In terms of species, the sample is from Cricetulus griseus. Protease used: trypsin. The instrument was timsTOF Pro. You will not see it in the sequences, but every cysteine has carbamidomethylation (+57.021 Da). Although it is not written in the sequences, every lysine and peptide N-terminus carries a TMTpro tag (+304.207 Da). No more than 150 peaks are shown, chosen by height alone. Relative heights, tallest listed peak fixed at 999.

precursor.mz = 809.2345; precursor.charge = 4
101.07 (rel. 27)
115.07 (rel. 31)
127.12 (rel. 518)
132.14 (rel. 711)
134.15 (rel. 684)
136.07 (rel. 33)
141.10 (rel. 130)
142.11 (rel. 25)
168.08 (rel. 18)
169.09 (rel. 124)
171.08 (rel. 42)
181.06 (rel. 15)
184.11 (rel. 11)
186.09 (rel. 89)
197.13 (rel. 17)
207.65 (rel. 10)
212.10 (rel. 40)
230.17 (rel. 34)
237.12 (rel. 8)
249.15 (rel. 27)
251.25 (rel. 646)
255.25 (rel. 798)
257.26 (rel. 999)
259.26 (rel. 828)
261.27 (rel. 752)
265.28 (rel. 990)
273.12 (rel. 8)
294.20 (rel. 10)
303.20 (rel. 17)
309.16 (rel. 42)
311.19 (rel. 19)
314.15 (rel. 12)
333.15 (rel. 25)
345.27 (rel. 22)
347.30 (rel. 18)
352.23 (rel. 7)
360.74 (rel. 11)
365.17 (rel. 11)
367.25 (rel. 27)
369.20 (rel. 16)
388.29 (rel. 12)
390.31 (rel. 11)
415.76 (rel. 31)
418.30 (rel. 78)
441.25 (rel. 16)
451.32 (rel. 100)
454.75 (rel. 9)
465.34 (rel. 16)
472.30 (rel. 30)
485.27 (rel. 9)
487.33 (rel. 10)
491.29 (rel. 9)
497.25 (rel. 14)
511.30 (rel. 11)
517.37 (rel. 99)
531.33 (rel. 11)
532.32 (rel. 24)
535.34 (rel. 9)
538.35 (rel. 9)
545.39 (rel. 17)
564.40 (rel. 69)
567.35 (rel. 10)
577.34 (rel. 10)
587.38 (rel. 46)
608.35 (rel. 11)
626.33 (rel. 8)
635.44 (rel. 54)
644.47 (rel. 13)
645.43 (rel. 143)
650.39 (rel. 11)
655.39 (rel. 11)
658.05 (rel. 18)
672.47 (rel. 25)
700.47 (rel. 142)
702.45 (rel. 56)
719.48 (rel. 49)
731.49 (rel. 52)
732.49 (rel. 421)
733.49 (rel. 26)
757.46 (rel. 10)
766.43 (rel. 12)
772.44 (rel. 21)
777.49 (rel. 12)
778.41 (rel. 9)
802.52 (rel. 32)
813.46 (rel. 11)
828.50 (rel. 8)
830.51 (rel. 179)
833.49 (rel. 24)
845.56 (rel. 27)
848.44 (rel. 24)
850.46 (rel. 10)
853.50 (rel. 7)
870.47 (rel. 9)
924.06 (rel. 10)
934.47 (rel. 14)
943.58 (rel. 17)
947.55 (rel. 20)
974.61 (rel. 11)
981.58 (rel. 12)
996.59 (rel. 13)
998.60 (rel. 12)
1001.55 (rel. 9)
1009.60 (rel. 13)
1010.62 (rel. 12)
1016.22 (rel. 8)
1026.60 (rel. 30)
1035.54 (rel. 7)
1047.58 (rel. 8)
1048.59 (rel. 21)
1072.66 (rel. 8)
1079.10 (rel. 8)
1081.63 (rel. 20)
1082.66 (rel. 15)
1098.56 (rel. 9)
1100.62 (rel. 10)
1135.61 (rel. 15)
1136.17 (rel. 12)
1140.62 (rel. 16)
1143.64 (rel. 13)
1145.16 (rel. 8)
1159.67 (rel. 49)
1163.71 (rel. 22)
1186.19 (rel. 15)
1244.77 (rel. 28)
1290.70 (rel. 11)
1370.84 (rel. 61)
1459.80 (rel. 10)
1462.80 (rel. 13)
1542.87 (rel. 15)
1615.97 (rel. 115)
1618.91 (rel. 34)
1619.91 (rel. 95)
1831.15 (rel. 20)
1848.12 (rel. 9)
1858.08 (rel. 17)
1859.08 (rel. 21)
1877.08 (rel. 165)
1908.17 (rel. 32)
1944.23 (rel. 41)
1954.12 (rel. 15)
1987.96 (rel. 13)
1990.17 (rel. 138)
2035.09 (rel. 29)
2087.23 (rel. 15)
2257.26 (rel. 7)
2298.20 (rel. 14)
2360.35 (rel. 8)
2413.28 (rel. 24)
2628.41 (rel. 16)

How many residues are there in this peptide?
It has 22 residues.

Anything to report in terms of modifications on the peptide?
No, nothing to report.

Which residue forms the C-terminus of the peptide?
Lysine, symbol K.

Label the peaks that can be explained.
451.32: y1 +K; 564.40: y2 +L; 635.44: y3 +A; 732.49: y4 +P; 1244.77: y9; 1944.23: y13; 418.30: b1 +L; 517.37: b2 +V; 645.43: b3 +Q; 702.45: b4 +G; 830.51: b5 +Q; 943.58: b6 +L; 1159.67: b8 +TD; 1290.70: b9 +M; 1877.08: b12 +PGK; 1990.17: b13 +I; 2087.23: b14 +P; 1186.19: b17-H2O++; 390.31: a1; 101.07: immonium Q; 127.12: reporter ion; 132.14: reporter ion; 134.15: reporter ion; 733.49: y4 M+1

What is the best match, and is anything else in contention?
LVQGQLTDMPGKIPNSTIPALK
Confidence in the match: very strong
Runners-up: none found